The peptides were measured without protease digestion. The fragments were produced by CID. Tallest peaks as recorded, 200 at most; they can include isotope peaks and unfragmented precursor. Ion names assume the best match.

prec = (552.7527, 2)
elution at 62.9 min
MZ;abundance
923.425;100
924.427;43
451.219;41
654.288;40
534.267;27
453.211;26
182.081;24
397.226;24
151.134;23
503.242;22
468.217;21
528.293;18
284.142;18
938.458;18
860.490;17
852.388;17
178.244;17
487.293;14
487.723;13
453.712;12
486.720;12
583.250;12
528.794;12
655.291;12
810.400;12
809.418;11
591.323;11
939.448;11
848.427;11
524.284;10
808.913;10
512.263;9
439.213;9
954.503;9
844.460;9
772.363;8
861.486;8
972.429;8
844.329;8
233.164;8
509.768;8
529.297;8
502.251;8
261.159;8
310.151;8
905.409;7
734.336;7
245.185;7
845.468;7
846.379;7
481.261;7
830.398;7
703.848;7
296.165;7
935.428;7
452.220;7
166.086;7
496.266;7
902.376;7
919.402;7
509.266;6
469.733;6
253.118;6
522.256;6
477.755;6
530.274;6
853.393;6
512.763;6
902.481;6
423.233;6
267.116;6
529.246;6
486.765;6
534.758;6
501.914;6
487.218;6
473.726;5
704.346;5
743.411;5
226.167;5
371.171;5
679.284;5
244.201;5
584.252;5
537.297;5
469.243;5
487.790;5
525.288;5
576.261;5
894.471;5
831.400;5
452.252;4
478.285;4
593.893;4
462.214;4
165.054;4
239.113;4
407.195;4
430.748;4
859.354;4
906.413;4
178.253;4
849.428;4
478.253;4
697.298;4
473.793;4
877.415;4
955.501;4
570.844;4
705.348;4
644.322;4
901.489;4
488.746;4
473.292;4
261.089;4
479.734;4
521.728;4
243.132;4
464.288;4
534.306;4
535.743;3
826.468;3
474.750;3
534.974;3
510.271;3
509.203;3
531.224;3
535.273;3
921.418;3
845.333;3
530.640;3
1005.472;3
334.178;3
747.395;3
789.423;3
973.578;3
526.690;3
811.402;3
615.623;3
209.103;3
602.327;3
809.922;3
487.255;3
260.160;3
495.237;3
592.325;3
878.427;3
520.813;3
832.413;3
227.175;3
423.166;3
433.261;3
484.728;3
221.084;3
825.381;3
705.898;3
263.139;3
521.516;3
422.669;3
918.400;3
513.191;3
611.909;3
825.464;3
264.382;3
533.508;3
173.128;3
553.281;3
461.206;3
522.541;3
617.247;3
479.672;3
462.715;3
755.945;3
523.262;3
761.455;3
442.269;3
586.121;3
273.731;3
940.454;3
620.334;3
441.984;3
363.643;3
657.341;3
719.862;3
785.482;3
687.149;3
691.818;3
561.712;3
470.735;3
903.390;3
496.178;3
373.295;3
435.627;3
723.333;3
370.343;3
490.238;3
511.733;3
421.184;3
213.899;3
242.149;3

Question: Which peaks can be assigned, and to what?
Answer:
182.081 y1
253.118 y2
451.219 y4
522.256 y5
734.336 y7
371.171 b3
583.250 b5
654.288 b6
852.388 b8
923.425 b9
905.409 b9-H2O
452.220 y4 isotope
523.262 y5 isotope
584.252 b5 isotope
655.291 b6 isotope
853.393 b8 isotope
906.413 b9-H2O isotope
924.427 b9 isotope

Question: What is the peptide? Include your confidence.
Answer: SPWPDAPTAY
Conf.: very high, 99%

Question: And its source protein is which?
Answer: Upstream-binding protein 1 (UBP1, Q9NZI7), residues 311 to 320.

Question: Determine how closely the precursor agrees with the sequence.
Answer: Calculation gives m/z 552.7535, hence an error of -1.4 ppm.

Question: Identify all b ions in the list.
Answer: b3, b5, b6, b8 and b9.